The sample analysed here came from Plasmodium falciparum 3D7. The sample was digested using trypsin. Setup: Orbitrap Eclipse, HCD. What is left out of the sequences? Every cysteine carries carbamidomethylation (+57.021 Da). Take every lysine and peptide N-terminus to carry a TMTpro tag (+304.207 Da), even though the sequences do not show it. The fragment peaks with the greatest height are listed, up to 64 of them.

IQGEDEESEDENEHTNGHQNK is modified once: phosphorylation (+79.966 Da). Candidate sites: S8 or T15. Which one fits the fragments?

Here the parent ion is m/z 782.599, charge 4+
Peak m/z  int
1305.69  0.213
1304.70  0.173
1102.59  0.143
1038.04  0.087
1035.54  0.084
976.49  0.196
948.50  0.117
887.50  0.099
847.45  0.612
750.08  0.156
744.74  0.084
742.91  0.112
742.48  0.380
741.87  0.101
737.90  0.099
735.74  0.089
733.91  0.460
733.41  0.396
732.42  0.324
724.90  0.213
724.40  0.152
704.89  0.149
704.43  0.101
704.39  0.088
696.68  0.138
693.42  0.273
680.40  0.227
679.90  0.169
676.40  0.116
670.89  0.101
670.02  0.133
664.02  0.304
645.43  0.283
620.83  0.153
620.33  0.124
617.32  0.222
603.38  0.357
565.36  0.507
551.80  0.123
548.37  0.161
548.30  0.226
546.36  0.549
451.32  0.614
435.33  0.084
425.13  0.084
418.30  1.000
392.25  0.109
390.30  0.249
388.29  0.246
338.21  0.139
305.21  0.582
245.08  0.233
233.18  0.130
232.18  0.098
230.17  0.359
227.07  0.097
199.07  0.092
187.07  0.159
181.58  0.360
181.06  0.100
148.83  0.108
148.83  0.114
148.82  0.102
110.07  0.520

Judged by y7++ at 551.80, y8++ at 620.33 and y7 at 1102.59, the fit is to S8 and not to T15. Modification site S8, peptide IQGEDEES[Phospho]EDENEHTNGHQNK.

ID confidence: 99%
Fragment annotation: 418.30 = b1 | 451.32 = y1 | 847.45 = b5 | 305.21 = tag ion | 546.36 = b2 | 110.07 = imm. H | 565.36 = y2 | 603.38 = b3 | 732.42 = b4 | 693.42 = y3 | 390.30 = a1 | 245.08 = ED internal | 976.49 = b6 | 187.07 = GE internal | 620.83 = y8++ 13C | 1102.59 = y7 | 620.33 = y8++ | 551.80 = y7++ | 948.50 = a6 | 676.40 = y3-NH3 | 704.43 = a4 | 741.87 = y10++ | 887.50 = y5 | 227.07 = ED-H2O internal